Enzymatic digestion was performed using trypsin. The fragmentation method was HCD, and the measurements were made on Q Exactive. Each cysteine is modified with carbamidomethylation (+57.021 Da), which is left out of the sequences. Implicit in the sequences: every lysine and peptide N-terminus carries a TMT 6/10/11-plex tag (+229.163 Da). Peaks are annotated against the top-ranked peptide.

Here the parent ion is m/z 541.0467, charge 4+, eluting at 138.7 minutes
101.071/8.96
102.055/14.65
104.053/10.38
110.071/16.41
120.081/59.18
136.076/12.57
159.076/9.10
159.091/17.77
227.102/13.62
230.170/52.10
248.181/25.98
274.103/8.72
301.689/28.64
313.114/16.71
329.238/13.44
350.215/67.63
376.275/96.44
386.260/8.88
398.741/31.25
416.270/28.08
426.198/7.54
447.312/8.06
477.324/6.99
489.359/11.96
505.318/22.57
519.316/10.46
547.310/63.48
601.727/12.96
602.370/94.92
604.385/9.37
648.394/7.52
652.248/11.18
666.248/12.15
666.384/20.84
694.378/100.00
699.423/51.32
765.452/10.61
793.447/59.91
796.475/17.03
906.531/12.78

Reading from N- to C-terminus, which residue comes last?
K, that is, lysine.

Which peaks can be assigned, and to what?
376.28 [y(1) +K]; 505.32 [y(2) +E]; 602.37 [y(3) +P]; 301.69 [y(3)++]; 699.42 [y(4) +P]; 350.22 [y(4)++]; 796.48 [y(5) +P]; 398.74 [y(5)++]; 329.24 [b(1) +V]; 416.27 [b(2) +S]; 547.31 [b(3) +M]; 694.38 [b(4) +F]; 793.45 [b(5) +V]; 906.53 [b(6) +L]; 519.32 [a(3)]; 666.38 [a(4)]; 765.45 [a(5)]; 159.08 [int(GT)]; 227.10 [int(EP)]; 274.10 [int(TGD)]; 102.06 [immonium E]; 104.05 [immonium M]; 120.08 [immonium F]; 230.17 [cleaved tag]

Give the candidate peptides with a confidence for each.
{"VSMFVLGTGDEPPPEK": "almost certain"}

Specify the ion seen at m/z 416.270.
The m/z 416.270 peak is b(2), meaning the first 2 residues (VS), charge 1+.

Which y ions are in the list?
y1, y2, y3, y4 and y5.

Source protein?
Myoferlin (Myof, Q69ZN7), residues 318 to 333.